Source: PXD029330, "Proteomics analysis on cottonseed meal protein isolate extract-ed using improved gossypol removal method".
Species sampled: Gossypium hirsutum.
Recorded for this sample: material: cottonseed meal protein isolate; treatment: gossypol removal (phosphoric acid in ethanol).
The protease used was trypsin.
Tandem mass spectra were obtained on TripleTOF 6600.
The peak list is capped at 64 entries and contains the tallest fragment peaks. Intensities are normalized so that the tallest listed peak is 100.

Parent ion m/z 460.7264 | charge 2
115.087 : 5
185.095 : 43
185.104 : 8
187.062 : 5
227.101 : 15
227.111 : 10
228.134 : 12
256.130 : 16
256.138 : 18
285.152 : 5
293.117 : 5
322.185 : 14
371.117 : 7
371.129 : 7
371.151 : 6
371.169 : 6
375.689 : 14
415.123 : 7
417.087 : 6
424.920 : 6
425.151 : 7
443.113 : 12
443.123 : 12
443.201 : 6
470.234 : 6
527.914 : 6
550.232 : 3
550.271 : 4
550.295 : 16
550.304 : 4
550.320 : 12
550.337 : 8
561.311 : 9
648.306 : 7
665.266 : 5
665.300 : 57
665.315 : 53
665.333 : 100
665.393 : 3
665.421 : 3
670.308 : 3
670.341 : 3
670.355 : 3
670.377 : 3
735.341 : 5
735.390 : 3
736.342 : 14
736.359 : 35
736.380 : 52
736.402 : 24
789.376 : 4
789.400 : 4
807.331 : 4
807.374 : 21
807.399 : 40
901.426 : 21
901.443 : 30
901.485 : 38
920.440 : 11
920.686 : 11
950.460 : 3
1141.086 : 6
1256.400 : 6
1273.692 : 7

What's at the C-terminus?
The residue is arginine (R).

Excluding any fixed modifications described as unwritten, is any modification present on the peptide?
Yes, this peptide has acetylation on the N-terminus.

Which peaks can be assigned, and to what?
y2 = 322.185, y4 = 550.295, y5 = 665.333, y6 = 736.359, y7 = 807.399, b2 = 185.095, b3 = 256.130, b4 = 371.151, y5-NH3 = 648.306, y7-H2O = 789.400, a3 = 228.134, prec = 920.440

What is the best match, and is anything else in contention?
(+42.01)-AAADVEFR
Estimated confidence: very strong, 98%

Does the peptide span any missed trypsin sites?
No site was missed.